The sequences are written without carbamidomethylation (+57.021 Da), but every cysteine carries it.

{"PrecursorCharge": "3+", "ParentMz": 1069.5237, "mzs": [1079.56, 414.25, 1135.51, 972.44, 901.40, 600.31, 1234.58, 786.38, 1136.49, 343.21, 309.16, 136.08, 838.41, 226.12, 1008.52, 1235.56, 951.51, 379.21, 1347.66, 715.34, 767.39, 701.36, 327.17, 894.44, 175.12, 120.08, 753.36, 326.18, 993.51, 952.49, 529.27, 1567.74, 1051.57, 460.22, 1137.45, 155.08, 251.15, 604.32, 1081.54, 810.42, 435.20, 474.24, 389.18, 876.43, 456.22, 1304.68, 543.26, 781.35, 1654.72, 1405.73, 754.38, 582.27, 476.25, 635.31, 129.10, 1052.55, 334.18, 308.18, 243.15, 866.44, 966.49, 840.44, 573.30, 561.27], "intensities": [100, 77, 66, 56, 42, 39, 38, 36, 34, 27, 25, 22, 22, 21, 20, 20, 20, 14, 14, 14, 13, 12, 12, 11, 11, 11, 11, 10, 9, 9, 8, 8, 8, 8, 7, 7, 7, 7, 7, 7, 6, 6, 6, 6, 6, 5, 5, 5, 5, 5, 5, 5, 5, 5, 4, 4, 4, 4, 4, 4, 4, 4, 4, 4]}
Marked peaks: 175.12 = y1+ | 343.21 = y3+ | 414.25 = y4+ | 529.27 = y5+ | 600.31 = y6+ | 715.34 = y7+ | 786.38 = y8+ | 901.40 = y9+ | 972.44 = y10+ | 1135.51 = y11+ | 1234.58 = y12+ | 1347.66 = y13+ | 1567.74 = y15+ | 251.15 = b2+ | 308.18 = b3+ | 379.21 = b4+ | 476.25 = b5+ | 604.32 = b6+ | 767.39 = b7+ | 838.41 = b8+ | 951.51 = b9+ | 1008.52 = b10+ | 1079.56 = b11+ | 1304.68 = b14+ | 1405.73 = b15+ | 326.18 = y3-NH3+ | 1051.57 = a11+ | 155.08 = int(PG) | 226.12 = int(PQ) | 327.17 = int(PGAT) | 460.22 = int(APQY) | 474.24 = int(PGATF) | 561.27 = int(PGATFS) | 120.08 = imm F | 136.08 = imm Y
Candidate sequences:
1. LHGAPQYALGAPGATFSGYLVYADADADAPAR, probability 99%
Mass error: +0.7 ppm
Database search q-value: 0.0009
Protein: Complement C1q tumor necrosis factor-related protein 4 (C1qtnf4, A6HN85)
Location: 135-166
Order taken from the database: L1-H2, P12-A14, F16-S17, G18-Y19, P30-A31

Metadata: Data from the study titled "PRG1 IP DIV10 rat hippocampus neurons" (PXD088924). The sample was prepared from Rattus norvegicus. The sample: material: primary hippocampal neurons, immunoprecipitate; time: 10 days in vitro. The enzyme used for digestion was trypsin. Mass spectrometer used: Q Exactive HF-X. These are deconvoluted peaks, so an ion of higher charge, the precursor included, can appear at its 1+ m/z.